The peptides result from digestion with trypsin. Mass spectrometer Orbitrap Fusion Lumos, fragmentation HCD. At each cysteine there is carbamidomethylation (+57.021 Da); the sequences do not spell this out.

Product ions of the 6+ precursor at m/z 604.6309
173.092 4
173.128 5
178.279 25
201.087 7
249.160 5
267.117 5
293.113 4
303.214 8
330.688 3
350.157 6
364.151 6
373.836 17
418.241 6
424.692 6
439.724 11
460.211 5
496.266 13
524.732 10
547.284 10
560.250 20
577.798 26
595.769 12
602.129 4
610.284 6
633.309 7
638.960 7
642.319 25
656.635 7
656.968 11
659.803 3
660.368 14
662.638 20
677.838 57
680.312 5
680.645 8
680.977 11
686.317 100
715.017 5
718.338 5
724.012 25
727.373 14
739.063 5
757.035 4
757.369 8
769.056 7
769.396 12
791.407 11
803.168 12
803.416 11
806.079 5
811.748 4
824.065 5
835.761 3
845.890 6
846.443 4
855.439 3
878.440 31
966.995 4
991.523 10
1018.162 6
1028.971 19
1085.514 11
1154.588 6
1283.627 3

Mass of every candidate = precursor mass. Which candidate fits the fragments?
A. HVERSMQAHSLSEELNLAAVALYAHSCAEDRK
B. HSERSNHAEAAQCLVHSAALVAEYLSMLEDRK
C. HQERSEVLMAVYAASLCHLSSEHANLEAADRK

Choice B (HSERSNHAEAAQCLVHSAALVAEYLSMLEDRK). Number of matched b and y ions: 3 for A, 35 for B and 2 for C.

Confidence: 99%
Annotation:
internal AE-CO: 173.092
internal AE: 201.087
internal EY: 293.113
y2: 303.214
y5++: 330.688
b9+++: 350.157
internal AEY: 364.151
b10+++: 373.836
y3: 418.241
b7++: 424.692
y7++: 439.724
b8++: 460.211
y8++: 496.266
b9++: 524.732
y4: 547.284
b10++: 560.250
y9++: 577.798
b11++: 595.769
y10-H2O++: 633.309
b17+++: 638.960
y10++: 642.319
b12++: 659.803
y5: 660.368
b18+++: 662.638
y11++: 677.838
b19+++: 686.317
b20+++: 724.012
y12++: 727.373
b21+++: 757.035
b21+++ 13C: 757.369
y20+++: 769.056
y20+++ 13C: 769.396
y6: 791.407
y21+++: 811.748
b15++: 845.890
y15-NH3++: 846.443
y7: 878.440
y17++: 966.995
y8: 991.523
b19++: 1028.971
b20++: 1085.514
y9: 1154.588
y10: 1283.627